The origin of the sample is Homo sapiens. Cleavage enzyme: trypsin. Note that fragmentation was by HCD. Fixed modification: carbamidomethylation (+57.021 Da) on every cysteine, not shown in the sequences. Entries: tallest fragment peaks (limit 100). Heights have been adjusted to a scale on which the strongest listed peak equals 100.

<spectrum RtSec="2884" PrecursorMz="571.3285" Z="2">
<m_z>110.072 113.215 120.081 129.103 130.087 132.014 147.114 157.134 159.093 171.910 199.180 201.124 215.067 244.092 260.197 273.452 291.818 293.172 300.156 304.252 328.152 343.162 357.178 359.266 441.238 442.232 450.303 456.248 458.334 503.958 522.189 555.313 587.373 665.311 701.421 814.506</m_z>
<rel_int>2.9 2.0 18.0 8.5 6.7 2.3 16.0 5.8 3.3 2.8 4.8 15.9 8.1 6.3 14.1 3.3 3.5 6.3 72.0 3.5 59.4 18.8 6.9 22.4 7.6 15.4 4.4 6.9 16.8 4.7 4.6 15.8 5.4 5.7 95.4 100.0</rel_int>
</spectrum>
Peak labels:
147.114	y1
260.197	y2
359.266	y3
458.334	y4
587.373	y5
701.421	y6
814.506	y7
215.067	b2
328.152	b3
441.238	b4
129.103	y1-H2O
130.087	y1-NH3
300.156	a3
244.092	internal-NE
343.162	internal-NEV
357.178	internal-INE
442.232	internal-NEVV
456.248	internal-DIIN
First choice: (ac)-GDIINEVVLK
Est. probability: 99%
PTMs: acetylation on the N-terminus
Molecular formula: C51H88N12O17
Calculated monoisotopic mass: 1140.6390 Da
Precursor mass error: +3.0 ppm
Intensity explained: 82%
From protein: Torsin-3A (TOR3A, Q9H497)
Species: Homo sapiens
Order not fixed by the main ion series: G1-D2